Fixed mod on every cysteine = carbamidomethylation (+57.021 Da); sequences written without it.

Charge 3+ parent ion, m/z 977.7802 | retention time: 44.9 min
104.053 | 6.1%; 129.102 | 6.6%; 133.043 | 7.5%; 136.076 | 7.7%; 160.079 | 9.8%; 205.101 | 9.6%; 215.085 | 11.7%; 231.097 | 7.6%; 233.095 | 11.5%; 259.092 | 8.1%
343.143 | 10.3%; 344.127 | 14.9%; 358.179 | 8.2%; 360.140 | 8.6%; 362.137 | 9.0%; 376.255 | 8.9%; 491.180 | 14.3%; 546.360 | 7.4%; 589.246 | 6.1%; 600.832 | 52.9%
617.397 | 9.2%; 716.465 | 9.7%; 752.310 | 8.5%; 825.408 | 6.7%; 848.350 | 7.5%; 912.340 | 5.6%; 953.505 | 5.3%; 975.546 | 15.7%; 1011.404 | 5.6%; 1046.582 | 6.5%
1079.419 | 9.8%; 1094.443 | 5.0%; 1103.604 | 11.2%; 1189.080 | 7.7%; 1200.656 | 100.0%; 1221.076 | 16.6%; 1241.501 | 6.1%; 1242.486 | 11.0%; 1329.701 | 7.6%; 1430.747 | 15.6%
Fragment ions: 376.255 y3 +KTK; 546.360 y5 +GI; 617.397 y6 +A; 716.465 y7 +V; 975.546 y10 +GSD; 1046.582 y11 +A; 1103.604 y12 +G; 1200.656 y13 +P; 600.832 y13^2; 1329.701 y14 +E; 1430.747 y15 +T; 1221.076 y23^2; 233.095 b2 +MT; 362.137 b3 +E; 491.180 b4 +E; 848.350 b7 +PLM[Oxidation]; 1079.419 b9 +CA; 1242.486 b10 +Y; 129.102 y1-H2O; 1189.080 y23-CH4SO^2; 215.085 b2-H2O; 344.127 b3-H2O; 205.101 a2; 231.097 int TE; 259.092 int EE; 358.179 int PLM[Oxidation]; 360.140 int TEE; 589.246 int PLM[Oxidation]CA; 752.310 int PLM[Oxidation]CAY; 104.053 Imm-M; 133.043 Imm-C(cam); 136.076 Imm-Y
Best hit: MTEEPLM[Oxidation]CAYCVTEPGAGSDVAGIKTK
Conf.: high
Modifications: oxidation on M7 | Chemical formula: C122H199N31O44S4 | Calculated monoisotopic mass: 2930.3170 Da | Precursor mass error: +0.6 ppm | Matched intensity: 89% | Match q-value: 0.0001 | Order not fixed by the main ion series: M1-T2, P5-M7, C8-A9, C11-V12, G18-D20, G23-I24, K25-K27

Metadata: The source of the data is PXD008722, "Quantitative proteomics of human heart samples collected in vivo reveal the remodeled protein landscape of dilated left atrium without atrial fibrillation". Sample source (organism): Homo sapiens. Sample details: material: right atrium biopsy; clinical group: mitral valve regurgitation; fraction: 12. The sample was digested using trypsin. MS/MS on Q Exactive, fragmentation by HCD.